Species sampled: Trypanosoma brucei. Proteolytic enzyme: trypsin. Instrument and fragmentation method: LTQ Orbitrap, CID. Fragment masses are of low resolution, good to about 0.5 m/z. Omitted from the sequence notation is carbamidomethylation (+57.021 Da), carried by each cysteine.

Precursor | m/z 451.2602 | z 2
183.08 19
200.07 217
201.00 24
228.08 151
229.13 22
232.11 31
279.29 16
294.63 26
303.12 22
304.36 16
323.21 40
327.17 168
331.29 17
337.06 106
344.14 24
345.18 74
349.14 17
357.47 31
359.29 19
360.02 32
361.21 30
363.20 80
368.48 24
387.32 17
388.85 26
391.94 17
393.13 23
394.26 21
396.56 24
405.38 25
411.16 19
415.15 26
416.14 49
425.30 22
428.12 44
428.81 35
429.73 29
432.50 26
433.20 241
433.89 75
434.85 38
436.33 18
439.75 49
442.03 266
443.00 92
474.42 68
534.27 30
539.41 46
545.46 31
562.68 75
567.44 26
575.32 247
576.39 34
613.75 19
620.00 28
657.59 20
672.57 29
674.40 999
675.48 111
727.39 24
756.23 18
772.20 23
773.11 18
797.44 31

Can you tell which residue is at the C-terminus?
It is arginine (R).

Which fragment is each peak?
* 232.11 = y2 +GR
* 345.18 = y3 +I
* 575.32 = y5 +TE
* 674.40 = y6 +V
* 228.08 = b2 +NI
* 327.17 = b3 +V
* 727.39 = b7
* 200.07 = a2
* 442.03 = precursor-H2O++
* 576.39 = y5 M+1
* 675.48 = y6 M+1

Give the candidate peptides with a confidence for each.
1. NIVTEIGR (confidence 99%)